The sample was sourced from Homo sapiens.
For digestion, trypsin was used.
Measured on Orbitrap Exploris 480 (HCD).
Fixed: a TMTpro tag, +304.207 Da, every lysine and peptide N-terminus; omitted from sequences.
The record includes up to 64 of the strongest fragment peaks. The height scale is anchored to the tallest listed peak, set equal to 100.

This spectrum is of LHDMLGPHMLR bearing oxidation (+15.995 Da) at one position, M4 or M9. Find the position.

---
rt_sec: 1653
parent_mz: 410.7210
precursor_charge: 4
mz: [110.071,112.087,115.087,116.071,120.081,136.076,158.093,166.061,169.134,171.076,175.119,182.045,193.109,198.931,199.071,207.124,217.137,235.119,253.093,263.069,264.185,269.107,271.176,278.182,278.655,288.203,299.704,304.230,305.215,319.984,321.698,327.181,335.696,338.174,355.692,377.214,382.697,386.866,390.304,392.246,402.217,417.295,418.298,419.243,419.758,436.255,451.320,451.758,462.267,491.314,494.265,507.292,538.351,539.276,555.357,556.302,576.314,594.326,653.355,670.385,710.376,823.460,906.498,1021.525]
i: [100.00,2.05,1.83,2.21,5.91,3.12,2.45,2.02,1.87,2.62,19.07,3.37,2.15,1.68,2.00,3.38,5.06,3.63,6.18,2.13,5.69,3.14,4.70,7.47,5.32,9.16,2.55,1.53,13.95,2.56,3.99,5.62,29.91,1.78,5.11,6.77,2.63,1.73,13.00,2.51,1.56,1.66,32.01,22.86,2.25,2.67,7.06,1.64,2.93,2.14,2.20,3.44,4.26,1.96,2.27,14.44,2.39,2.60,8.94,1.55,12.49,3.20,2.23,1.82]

LHDM(ox)LGPHMLR, modified at M4. Compatible with y3 at 419.243, y4 at 556.302 and y6 at 710.376: M4. Not compatible: M9.

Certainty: 99%
Fragment matches: imm. H (110.071); imm. R-NH3 (112.087); y1-NH3 (158.093); y1 (175.119); internal PH-CO (207.124); internal PH (235.119); internal HD (253.093); internal DM(ox) (263.069); internal HM (269.107); y2-NH3 (271.176); b2^2 (278.182); y4^2 (278.655); y2 (288.203); intact tag (305.215); y5^2 (327.181); b3^2 (335.696); y6^2 (355.692); a1 (390.304); y3-NH3 (402.217); b1 (418.298); y3 (419.243); b6^2 (494.265); y4-NH3 (539.276); b2 (555.357); y4 (556.302); y5 (653.355); b3 (670.385); y6 (710.376); y7 (823.460); y8-CH4SO (906.498); y9-CH4SO (1021.525)